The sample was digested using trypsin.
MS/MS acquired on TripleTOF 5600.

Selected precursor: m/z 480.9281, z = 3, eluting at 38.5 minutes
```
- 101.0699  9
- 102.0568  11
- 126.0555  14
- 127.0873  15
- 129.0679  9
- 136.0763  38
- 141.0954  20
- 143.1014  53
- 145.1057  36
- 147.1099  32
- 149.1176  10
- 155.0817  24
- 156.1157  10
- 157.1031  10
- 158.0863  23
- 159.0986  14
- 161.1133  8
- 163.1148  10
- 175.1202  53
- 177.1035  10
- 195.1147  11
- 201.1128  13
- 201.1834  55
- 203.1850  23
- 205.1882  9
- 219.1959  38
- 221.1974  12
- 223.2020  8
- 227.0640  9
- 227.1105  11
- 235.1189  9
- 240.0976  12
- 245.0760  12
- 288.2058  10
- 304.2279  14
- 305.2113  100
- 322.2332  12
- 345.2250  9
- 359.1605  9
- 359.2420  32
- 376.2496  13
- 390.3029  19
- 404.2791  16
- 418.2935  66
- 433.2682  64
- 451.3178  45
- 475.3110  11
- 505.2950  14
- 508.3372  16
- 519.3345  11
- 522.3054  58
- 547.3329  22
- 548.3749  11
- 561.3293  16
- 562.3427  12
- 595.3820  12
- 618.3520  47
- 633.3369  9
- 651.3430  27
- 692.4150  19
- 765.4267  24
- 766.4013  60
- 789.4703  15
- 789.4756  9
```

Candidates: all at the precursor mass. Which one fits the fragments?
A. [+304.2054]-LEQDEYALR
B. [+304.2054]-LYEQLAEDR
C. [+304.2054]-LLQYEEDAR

Answer: A

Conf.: 0.99
Assignments: {"imm. Q": 101.07, "imm. E": 102.06, "imm. Y": 136.08, "y1": 175.12, "y2": 288.21, "whole tag": 305.21, "y3": 359.24, "a1": 390.30, "b1": 418.29, "a2": 519.33, "y4": 522.31, "b2": 547.33, "y5-H2O": 633.34, "y5": 651.34}